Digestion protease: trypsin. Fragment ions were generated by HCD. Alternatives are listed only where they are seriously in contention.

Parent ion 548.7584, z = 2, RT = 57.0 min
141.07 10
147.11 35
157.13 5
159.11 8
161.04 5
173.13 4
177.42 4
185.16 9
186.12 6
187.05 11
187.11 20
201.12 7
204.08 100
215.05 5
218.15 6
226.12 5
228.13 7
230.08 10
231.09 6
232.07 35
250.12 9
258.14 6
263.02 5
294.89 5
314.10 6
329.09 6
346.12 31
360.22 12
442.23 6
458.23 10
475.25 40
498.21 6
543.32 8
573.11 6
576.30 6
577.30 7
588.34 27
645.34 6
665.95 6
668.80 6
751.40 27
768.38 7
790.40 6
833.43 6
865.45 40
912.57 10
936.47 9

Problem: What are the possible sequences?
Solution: C(cam)ANYIDNVK
Match probability: 99%
Alternatives: none

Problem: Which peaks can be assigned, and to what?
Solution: y1 at 147.11 | a2 at 204.08 | int DN at 230.08 | b2 at 232.07 | b3-NH3 at 329.09 | b3 at 346.12 | y3 at 360.22 | int IDNV at 442.23 | y4-NH3 at 458.23 | y4 at 475.25 | y5 at 588.34 | y6 at 751.40 | y7 at 865.45 | y8 at 936.47

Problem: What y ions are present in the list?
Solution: y1, y3, y4, y5, y6, y7 and y8.